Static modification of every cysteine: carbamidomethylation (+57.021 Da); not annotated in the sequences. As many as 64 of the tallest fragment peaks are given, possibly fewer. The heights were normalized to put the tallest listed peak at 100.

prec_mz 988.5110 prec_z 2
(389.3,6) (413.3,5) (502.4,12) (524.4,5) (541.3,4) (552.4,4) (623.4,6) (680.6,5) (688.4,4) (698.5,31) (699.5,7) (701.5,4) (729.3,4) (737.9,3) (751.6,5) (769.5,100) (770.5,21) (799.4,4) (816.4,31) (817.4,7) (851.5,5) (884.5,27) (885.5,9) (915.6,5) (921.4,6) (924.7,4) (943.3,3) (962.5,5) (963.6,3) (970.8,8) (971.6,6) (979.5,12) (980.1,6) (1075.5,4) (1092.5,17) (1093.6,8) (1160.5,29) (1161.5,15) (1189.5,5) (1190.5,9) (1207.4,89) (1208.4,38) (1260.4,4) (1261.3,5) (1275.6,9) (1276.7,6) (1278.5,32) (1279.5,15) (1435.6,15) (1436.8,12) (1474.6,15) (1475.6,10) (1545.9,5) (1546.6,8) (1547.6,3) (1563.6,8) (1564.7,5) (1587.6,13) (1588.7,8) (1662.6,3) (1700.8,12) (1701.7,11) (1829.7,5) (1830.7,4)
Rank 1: KANVQCDYIDAPVLLEK 0.99
Calculated mass: 1975.0085 Da
Mass error: -0.5 ppm
Bonds covered: 12 of 16
Measured neutral mass: 1975.007 Da
Peak annotations: 769.5 y7 | 1207.4 b10 | 1208.4 b10 isotope | 1278.5 b11 | 698.5 y6 | 816.4 b7 | 1160.5 y10 | 884.5 y8 | 770.5 y7 isotope | 1092.5 b9 | 1161.5 y10 isotope | 1279.5 b11 isotope | 1435.6 y12 | 1474.6 b13 | 1587.6 b14 | 502.4 y4 | 1436.8 y12 isotope | 1700.8 b15 | 1701.7 b15 isotope | 1475.6 b13 isotope | 1190.5 b10-NH3 | 885.5 y8 isotope | 1275.6 y11 | 1093.6 b9 isotope | 1563.6 y13 | 1546.6 y13-NH3 | 1588.7 b14 isotope | 699.5 y6 isotope | 817.4 b7 isotope | 389.3 y3 | 1276.7 y11 isotope | 1545.9 y13-H2O | 1564.7 y13 isotope | 524.4 b5-NH3 | 962.5 b8-NH3 | 1189.5 b10-H2O | 413.3 b4 | 924.7 y16++ | 701.5 b6 | 1260.4 b11-H2O | 541.3 b5 | 799.4 b7-NH3 | 1075.5 b9-NH3 | 1662.6 y14 | 1547.6 y13-NH3 isotope | 963.6 b8-NH3 isotope

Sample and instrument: Sample from Saccharomyces cerevisiae. Conditions of this sample: material: daughter cells; treatment: alpha-factor synchronization; time: one cell cycle after G1 release; fraction: fraction 5. Protease for the digest: trypsin. Instrument: LTQ Orbitrap. Fragment tolerance: 0.5 m/z.